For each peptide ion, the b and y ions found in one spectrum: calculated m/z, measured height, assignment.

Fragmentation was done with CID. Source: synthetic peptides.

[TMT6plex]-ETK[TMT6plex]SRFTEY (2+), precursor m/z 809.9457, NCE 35
mass_to_charge=719.409; height=100; label=b8++
mass_to_charge=630.843; height=36; label=y8++
mass_to_charge=530.829; height=29; label=b5++
mass_to_charge=802.373; height=18; label=y6+
mass_to_charge=1260.679; height=16; label=y8+
mass_to_charge=654.887; height=13; label=b7++
mass_to_charge=359.213; height=11; label=b1+
mass_to_charge=604.364; height=9; label=b6++
mass_to_charge=1159.631; height=5; label=y7+
mass_to_charge=460.260; height=4; label=b2+
mass_to_charge=580.319; height=4; label=y7++
mass_to_charge=715.341; height=4; label=y5+
mass_to_charge=904.550; height=4; label=b4+
mass_to_charge=817.518; height=2; label=b3+

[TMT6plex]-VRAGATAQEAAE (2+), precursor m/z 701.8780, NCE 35
mass_to_charge=592.833; height=100; label=b10++
mass_to_charge=628.351; height=75; label=b11++
mass_to_charge=684.435; height=75; label=b5+
mass_to_charge=557.314; height=72; label=b9++
mass_to_charge=613.398; height=62; label=b4+
mass_to_charge=485.340; height=23; label=b2+
mass_to_charge=492.793; height=16; label=b8++
mass_to_charge=556.377; height=9; label=b3+
mass_to_charge=856.520; height=7; label=b7+
mass_to_charge=984.579; height=6; label=b8+
mass_to_charge=1113.621; height=5; label=b9+
mass_to_charge=428.764; height=3; label=b7++
mass_to_charge=1184.658; height=3; label=b10+
mass_to_charge=329.239; height=2; label=b1+
mass_to_charge=537.762; height=2; label=y11++
mass_to_charge=547.236; height=2; label=y5+
mass_to_charge=785.483; height=2; label=b6+
mass_to_charge=1074.517; height=2; label=y11+
mass_to_charge=219.098; height=1; label=y2+
mass_to_charge=419.177; height=1; label=y4+
mass_to_charge=618.273; height=1; label=y6+
mass_to_charge=790.358; height=1; label=y8+

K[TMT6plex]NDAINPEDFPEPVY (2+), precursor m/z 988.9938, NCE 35
mass_to_charge=898.457; height=100; label=b14++
mass_to_charge=1373.690; height=40; label=b10+
mass_to_charge=885.499; height=24; label=b6+
mass_to_charge=1599.785; height=19; label=b12+
mass_to_charge=1226.621; height=18; label=b9+
mass_to_charge=604.298; height=16; label=y5+
mass_to_charge=1092.488; height=16; label=y9+
mass_to_charge=751.366; height=13; label=y6+
mass_to_charge=771.456; height=12; label=b5+
mass_to_charge=378.202; height=11; label=y3+
mass_to_charge=1206.531; height=7; label=y10+
mass_to_charge=848.923; height=6; label=b13++
mass_to_charge=1111.594; height=6; label=b8+
mass_to_charge=587.335; height=5; label=b3+
mass_to_charge=800.396; height=5; label=b12++
mass_to_charge=866.393; height=4; label=y7+
mass_to_charge=658.372; height=3; label=b4+
mass_to_charge=687.349; height=2; label=b10++
mass_to_charge=735.875; height=2; label=b11++
mass_to_charge=491.780; height=1; label=b7++

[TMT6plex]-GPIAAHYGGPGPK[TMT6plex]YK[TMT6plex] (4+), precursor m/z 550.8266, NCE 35
mass_to_charge=631.387; height=100; label=y8++
mass_to_charge=712.919; height=78; label=y9++
mass_to_charge=388.734; height=52; label=b6++
mass_to_charge=639.403; height=38; label=b5+
mass_to_charge=574.366; height=27; label=y6++
mass_to_charge=470.266; height=24; label=b7++
mass_to_charge=602.876; height=23; label=y7++
mass_to_charge=527.288; height=19; label=b9++
mass_to_charge=498.777; height=15; label=b8++
mass_to_charge=521.301; height=11; label=y10+++
mass_to_charge=497.328; height=9; label=b3+
mass_to_charge=525.839; height=8; label=y5++
mass_to_charge=568.366; height=7; label=b4+
mass_to_charge=539.339; height=6; label=y2+
mass_to_charge=604.325; height=6; label=b11++
mass_to_charge=575.814; height=5; label=b10++
mass_to_charge=376.276; height=4; label=y1+
mass_to_charge=544.980; height=4; label=y11+++
mass_to_charge=776.462; height=4; label=b6+
mass_to_charge=475.615; height=3; label=y9+++
mass_to_charge=781.448; height=3; label=y10++
mass_to_charge=383.246; height=2; label=y6+++
mass_to_charge=402.253; height=2; label=y7+++
mass_to_charge=638.705; height=2; label=y14+++
mass_to_charge=384.244; height=1; label=b2+
mass_to_charge=652.851; height=1; label=b12++

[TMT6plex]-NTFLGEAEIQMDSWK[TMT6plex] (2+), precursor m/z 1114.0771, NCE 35
mass_to_charge=649.387; height=100; label=y3+
mass_to_charge=1578.767; height=74; label=b12+
mass_to_charge=1522.741; height=51; label=y11+
mass_to_charge=1091.557; height=49; label=b8+
mass_to_charge=891.477; height=43; label=b6+
mass_to_charge=1336.677; height=39; label=y9+
mass_to_charge=1023.513; height=34; label=y6+
mass_to_charge=705.413; height=31; label=b4+
mass_to_charge=1204.641; height=30; label=b9+
mass_to_charge=1136.597; height=29; label=y7+
mass_to_charge=592.329; height=26; label=b3+
mass_to_charge=895.455; height=21; label=y5+
mass_to_charge=962.514; height=20; label=b7+
mass_to_charge=1332.700; height=20; label=b10+
mass_to_charge=1635.825; height=20; label=y12+
mass_to_charge=376.276; height=19; label=y1+
mass_to_charge=1265.640; height=17; label=y8+
mass_to_charge=445.261; height=13; label=b2+
mass_to_charge=762.435; height=13; label=b5+
mass_to_charge=764.414; height=13; label=y4+
mass_to_charge=1782.893; height=12; label=y13+
mass_to_charge=562.355; height=11; label=y2+
mass_to_charge=1463.740; height=11; label=b11+
mass_to_charge=1465.719; height=11; label=y10+
mass_to_charge=344.213; height=6; label=b1+
mass_to_charge=1665.799; height=4; label=b13+
mass_to_charge=1851.878; height=4; label=b14+
mass_to_charge=1883.941; height=4; label=y14+
mass_to_charge=942.474; height=2; label=y14++
mass_to_charge=761.874; height=1; label=y11++
mass_to_charge=818.416; height=1; label=y12++

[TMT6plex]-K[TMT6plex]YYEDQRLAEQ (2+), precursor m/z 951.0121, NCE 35
mass_to_charge=1157.624; height=100; label=b5+
mass_to_charge=744.400; height=61; label=y6+
mass_to_charge=877.978; height=32; label=b10++
mass_to_charge=813.456; height=9; label=b9++
mass_to_charge=587.428; height=8; label=b1+
mass_to_charge=1042.597; height=8; label=b4+
mass_to_charge=721.396; height=6; label=b7++
mass_to_charge=859.427; height=6; label=y7+
mass_to_charge=1314.596; height=6; label=y10+
mass_to_charge=579.316; height=5; label=b5++
mass_to_charge=616.341; height=4; label=y5+
mass_to_charge=750.491; height=4; label=b2+
mass_to_charge=913.555; height=4; label=b3+
mass_to_charge=777.938; height=3; label=b8++
mass_to_charge=1151.533; height=3; label=y9+
mass_to_charge=1285.683; height=2; label=b6+
mass_to_charge=643.345; height=1; label=b6++
mass_to_charge=988.469; height=1; label=y8+

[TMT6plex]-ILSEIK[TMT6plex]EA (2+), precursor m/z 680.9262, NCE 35
mass_to_charge=1018.598; height=100; label=y7+
mass_to_charge=636.402; height=94; label=b7++
mass_to_charge=571.881; height=78; label=b6++
mass_to_charge=905.514; height=68; label=y6+
mass_to_charge=343.254; height=56; label=b1+
mass_to_charge=672.413; height=48; label=b4+
mass_to_charge=456.338; height=33; label=b2+
mass_to_charge=689.440; height=31; label=y4+
mass_to_charge=576.355; height=30; label=y3+
mass_to_charge=785.497; height=20; label=b5+
mass_to_charge=543.370; height=18; label=b3+
mass_to_charge=818.482; height=17; label=y5+
mass_to_charge=453.261; height=1; label=y6++
mass_to_charge=509.803; height=1; label=y7++

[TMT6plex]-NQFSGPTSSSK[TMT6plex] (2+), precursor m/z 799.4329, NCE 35
mass_to_charge=979.526; height=100; label=y8+
mass_to_charge=892.494; height=87; label=y7+
mass_to_charge=619.340; height=76; label=b3+
mass_to_charge=706.372; height=74; label=b4+
mass_to_charge=472.272; height=68; label=b2+
mass_to_charge=835.472; height=67; label=y6+
mass_to_charge=1126.594; height=65; label=y9+
mass_to_charge=763.394; height=63; label=b5+
mass_to_charge=637.372; height=36; label=y4+
mass_to_charge=344.213; height=33; label=b1+
mass_to_charge=550.340; height=29; label=y3+
mass_to_charge=376.276; height=27; label=y1+
mass_to_charge=463.308; height=26; label=y2+
mass_to_charge=961.494; height=26; label=b7+
mass_to_charge=1254.653; height=22; label=y10+
mass_to_charge=1222.590; height=20; label=b10+
mass_to_charge=1048.526; height=17; label=b8+
mass_to_charge=1135.558; height=15; label=b9+
mass_to_charge=738.419; height=14; label=y5+
mass_to_charge=627.830; height=4; label=y10++
mass_to_charge=490.267; height=3; label=y8++
mass_to_charge=860.446; height=3; label=b6+
mass_to_charge=418.240; height=2; label=y6++
mass_to_charge=446.750; height=2; label=y7++
mass_to_charge=563.801; height=2; label=y9++

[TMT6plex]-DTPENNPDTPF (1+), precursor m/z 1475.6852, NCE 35
mass_to_charge=1112.506; height=100; label=b8+
mass_to_charge=900.426; height=53; label=b6+
mass_to_charge=1213.553; height=41; label=b9+
mass_to_charge=786.383; height=15; label=b5+
mass_to_charge=672.340; height=10; label=b4+
mass_to_charge=997.479; height=8; label=b7+
mass_to_charge=1030.448; height=8; label=y9+
mass_to_charge=1131.495; height=6; label=y10+
mass_to_charge=446.245; height=4; label=b2+
mass_to_charge=1310.606; height=2; label=b10+
mass_to_charge=576.266; height=1; label=y5+